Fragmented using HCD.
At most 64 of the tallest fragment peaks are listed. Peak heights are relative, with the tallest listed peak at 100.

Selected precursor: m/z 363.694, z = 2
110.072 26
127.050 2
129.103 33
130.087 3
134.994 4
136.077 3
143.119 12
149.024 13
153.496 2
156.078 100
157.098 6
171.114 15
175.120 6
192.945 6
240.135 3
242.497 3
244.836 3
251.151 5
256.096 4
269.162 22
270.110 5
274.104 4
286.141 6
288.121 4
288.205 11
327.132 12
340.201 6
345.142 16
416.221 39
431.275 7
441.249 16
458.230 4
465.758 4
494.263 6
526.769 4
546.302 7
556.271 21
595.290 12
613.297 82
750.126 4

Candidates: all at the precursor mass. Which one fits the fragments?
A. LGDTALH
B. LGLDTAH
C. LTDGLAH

Answer: A
Matched fragment ions of the b and y series: 9 for A, 4 for B and 3 for C.

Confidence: very strong
Marked peaks: y1 156.078 | y2 269.162 | y3 340.201 | y4 441.249 | y5 556.271 | y6 613.297 | b2 171.114 | b3 286.141 | b5 458.230 | y2-H2O 251.151 | y6-H2O 595.290 | a2 143.119 | internal GDT-H2O 256.096 | internal DTA-H2O 270.110 | internal GDT 274.104 | internal DTA 288.121 | internal GDTA 345.142 | imm(H) 110.072